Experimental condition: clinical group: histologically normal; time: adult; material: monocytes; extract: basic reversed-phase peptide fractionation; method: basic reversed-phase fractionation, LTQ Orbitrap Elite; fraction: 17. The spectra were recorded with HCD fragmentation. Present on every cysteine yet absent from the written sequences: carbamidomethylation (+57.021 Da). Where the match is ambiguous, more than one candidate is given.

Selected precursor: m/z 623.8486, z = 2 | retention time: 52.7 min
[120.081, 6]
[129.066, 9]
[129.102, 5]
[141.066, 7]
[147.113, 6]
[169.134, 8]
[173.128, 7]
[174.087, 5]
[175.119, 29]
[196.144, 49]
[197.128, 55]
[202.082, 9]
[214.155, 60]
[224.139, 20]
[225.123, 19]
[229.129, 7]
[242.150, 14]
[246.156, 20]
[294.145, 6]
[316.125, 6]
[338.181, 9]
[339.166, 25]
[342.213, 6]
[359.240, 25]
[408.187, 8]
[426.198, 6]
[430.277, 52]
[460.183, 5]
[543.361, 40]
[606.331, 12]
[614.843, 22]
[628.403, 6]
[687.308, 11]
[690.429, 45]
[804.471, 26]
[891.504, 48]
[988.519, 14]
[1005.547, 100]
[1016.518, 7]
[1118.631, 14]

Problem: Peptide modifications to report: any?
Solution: None to report.

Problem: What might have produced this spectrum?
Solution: QLNSNFLALAR [99%]

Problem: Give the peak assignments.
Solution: 120.081 imm F | 174.087 int NS-CO | 175.119 y1 | 202.082 int NS | 214.155 a2 | 224.139 b2-H2O | 225.123 b2-NH3 | 229.129 y2-NH3 | 242.150 b2 | 246.156 y2 | 316.125 int NSN | 338.181 b3-H2O | 339.166 b3-NH3 | 342.213 y3-NH3 | 359.240 y3 | 426.198 b4-NH3 | 430.277 y4 | 543.361 y5 | 614.843 p-H2O^2+ | 687.308 b6-NH3 | 690.429 y6 | 804.471 y7 | 891.504 y8 | 988.519 y9-NH3 | 1005.547 y9 | 1118.631 y10

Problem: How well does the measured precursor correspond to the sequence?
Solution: Using the theoretical m/z of 623.8488, one obtains an error of -0.3 ppm.